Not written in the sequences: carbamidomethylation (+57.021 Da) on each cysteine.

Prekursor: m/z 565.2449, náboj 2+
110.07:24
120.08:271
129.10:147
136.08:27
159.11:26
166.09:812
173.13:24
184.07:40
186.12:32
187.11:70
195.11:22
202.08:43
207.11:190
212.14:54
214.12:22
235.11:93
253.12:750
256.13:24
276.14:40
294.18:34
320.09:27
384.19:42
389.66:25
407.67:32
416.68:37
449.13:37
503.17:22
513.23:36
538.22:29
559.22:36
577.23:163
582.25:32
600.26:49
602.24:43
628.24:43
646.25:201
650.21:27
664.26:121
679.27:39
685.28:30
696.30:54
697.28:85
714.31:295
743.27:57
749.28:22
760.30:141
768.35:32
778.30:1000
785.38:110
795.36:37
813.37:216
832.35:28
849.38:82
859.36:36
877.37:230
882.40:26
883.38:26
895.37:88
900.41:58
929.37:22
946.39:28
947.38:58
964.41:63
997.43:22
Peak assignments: 166.09 is y1+ +F, 253.12 is y2+ +S, 276.14 is b2+ +KM[+15.9949], 577.23 is b5+ +GDE, 664.26 is b6+ +S, 778.30 is b7+ +N, 389.66 is b7++, 877.37 is b8+ +V, 964.41 is b9+ +S, 235.11 is y2-H2O+, 212.14 is b2-CH4SO+, 384.19 is b4-CH4SO+, 513.23 is b5-CH4SO+, 559.22 is b5-H2O+, 600.26 is b6-CH4SO+, 646.25 is b6-H2O+, 714.31 is b7-CH4SO+, 760.30 is b7-H2O+, 813.37 is b8-CH4SO+, 859.36 is b8-H2O+, 900.41 is b9-CH4SO+, 946.39 is b9-H2O+, 947.38 is b9-NH3+, 849.38 is a8+, 159.11 is int VS-CO, 184.07 is int SN-H2O, 186.12 is int NV-CO, 187.11 is int VS, 202.08 is int SN, 214.12 is int NV, 320.09 is int M[+15.9949]GD, 449.13 is int M[+15.9949]GDE, 120.08 is imm(F)
Interpretation: KM[+15.9949]GDESNVSF (prob. 0.99)
Mods: oxidation on M2; Elemental formula: C46H72N12O19S; Mass error: -0.4 ppm; Matched intensity: 78%; Cleavages seen: 6 of 9; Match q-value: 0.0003; From protein: Small ribosomal subunit protein mS31 (mrps-31, Q09261); Taxon: Caenorhabditis elegans; Neutral mass: 1128.475 Da; Order not fixed by the main ion series: K1-M2, G3-E5

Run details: The sample under study is from Caenorhabditis elegans. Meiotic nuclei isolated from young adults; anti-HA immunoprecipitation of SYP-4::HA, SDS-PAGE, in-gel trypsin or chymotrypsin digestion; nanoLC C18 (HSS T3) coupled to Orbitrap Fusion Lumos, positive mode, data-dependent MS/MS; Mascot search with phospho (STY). Protease for the digest: chymotrypsin.